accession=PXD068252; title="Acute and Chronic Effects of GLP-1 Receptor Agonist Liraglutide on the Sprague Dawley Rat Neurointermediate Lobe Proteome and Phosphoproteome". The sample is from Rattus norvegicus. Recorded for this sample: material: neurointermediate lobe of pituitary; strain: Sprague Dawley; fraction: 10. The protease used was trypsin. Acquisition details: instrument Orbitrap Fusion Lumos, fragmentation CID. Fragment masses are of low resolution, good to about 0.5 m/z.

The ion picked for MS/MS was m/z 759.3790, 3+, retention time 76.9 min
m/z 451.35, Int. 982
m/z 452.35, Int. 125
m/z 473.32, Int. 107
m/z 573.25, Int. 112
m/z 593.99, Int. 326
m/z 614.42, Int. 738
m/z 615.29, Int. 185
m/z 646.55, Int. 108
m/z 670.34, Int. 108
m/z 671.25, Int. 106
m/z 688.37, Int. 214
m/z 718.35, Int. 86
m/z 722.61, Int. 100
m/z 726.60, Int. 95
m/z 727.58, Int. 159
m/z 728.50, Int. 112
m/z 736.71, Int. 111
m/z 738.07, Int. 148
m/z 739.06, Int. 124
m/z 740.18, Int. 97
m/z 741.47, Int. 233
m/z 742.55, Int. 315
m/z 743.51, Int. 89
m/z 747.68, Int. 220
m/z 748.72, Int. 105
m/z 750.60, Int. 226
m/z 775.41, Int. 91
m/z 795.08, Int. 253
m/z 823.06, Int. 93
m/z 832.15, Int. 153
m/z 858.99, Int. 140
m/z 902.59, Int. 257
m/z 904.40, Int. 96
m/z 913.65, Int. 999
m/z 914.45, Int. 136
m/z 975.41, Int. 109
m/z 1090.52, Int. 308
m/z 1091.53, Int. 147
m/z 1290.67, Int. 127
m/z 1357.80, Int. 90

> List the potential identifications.
TGSNISGASSDISLDEQYK[TMTpro] (0.99)

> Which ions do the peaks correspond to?
y1 451.35
y1 M+1 452.35
b5 473.32
y7++ 593.99
y2 614.42
y2 M+1 615.29
b8-H2O 670.34
b8 688.37
y3 742.55
y3 M+1 743.51
b9 775.41
y11++ 795.08
b17-H2O++ 823.06
b17++ 832.15
y13++ 858.99
y14++ 902.59
b18-H2O++ 904.40
b18++ 913.65
b12 1090.52
b12 M+1 1091.53
b14 1290.67

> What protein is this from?
Oxysterol-binding protein (Osbp, D4A9D8), residues 375 to 393.